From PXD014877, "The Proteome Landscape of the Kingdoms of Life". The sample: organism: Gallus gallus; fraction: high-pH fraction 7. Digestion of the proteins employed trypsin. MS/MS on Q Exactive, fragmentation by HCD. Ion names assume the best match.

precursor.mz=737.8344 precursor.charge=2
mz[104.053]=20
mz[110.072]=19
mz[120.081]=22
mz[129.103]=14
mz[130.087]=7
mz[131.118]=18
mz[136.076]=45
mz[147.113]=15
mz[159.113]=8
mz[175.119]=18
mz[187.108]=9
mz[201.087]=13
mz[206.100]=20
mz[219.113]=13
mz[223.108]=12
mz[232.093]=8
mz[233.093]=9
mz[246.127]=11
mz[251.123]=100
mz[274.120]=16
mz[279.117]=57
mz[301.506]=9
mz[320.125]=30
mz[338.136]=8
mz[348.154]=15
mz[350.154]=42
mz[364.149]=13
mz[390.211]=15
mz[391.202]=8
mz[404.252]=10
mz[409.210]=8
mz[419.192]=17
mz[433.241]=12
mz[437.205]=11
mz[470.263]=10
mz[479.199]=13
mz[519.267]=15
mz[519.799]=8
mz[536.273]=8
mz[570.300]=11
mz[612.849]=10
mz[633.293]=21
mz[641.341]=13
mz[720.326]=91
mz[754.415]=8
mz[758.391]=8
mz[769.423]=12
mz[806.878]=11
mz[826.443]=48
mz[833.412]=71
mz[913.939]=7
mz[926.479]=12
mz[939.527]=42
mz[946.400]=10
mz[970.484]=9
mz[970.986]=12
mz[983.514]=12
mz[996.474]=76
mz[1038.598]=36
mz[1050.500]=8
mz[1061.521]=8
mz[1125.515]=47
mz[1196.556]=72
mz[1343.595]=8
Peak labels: a2 251.123 | y6 720.326 | y8 996.474 | y10 1196.556 | y7 833.412 | b2 279.117 | y9 1125.515 | imm(Y) 136.076 | b3 350.154 | imm(F) 120.081 | y5 633.293 | imm(M) 104.053 | y1 175.119 | int(FAE) 348.154 | y3 390.211 | b4 479.199 | int(AEY) 364.149 | int(AE) 201.087 | int(FA) 219.113
Top candidate: MFAEYLSNESQR
Probability: 99%
Modified residues: none; Elemental formula: C63H95N17O22S; Share of listed intensity explained: 56%; Backbone bonds with an ion: 8 of 11; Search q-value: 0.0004; Protein match: Coatomer subunit epsilon (COPE, Q5ZIK9); Position in protein: 86-97; Species: Gallus gallus; Order not shown by the fragments: M1-F2, N8-E9, S10-Q11